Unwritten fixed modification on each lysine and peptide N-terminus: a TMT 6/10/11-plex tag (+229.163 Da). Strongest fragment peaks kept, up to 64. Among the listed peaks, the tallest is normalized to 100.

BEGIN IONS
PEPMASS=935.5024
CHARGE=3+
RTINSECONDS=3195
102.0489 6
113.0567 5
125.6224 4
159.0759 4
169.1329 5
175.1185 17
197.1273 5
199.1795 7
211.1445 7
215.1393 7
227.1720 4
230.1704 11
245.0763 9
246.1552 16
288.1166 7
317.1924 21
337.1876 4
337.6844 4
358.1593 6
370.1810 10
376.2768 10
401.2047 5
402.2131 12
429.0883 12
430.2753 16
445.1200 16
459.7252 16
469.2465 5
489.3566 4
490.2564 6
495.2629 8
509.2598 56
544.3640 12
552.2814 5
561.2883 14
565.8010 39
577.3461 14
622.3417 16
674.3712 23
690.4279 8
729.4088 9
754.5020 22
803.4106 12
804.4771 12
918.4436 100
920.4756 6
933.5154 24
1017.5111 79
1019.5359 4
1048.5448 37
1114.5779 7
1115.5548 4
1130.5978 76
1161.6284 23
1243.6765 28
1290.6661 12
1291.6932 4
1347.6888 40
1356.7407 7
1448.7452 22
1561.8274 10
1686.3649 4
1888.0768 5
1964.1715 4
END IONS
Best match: EMALEDVLIITGELDENLFLAAR (0.90)
Mods: only the fixed ones; Share of listed intensity explained: 66%; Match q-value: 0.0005; Measured neutral mass: 2803.485 Da
Assignments: 918.4436 (b6), 1017.5111 (b7), 1130.5978 (b8), 1347.6888 (y12), 1048.5448 (y9), 1243.6765 (b9), 933.5154 (y8), 1161.6284 (y10), 674.3712 (b4), 1448.7452 (y13), 317.1924 (y3), 175.1185 (y1), 430.2753 (y4), 246.1552 (y2), 577.3461 (y5), 561.2883 (b3), 1290.6661 (y11), 803.4106 (b5), 804.4771 (y7), 230.1704 (cleaved tag), 1561.8274 (y14), 245.0763 (int ED), 690.4279 (y6), 288.1166 (int TGE), 215.1393 (int IT), 490.2564 (b2), 358.1593 (int LED), 197.1273 (int IT-H2O), 401.2047 (int ITGE), 159.0759 (int TG)

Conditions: TMT-labelled peptides; LC-MS/MS with Top10 HCD, isolation window 2, stepped collision energy 45, 60 min gradient. Protein digestion was performed with trypsin. Fragmentation was done with HCD.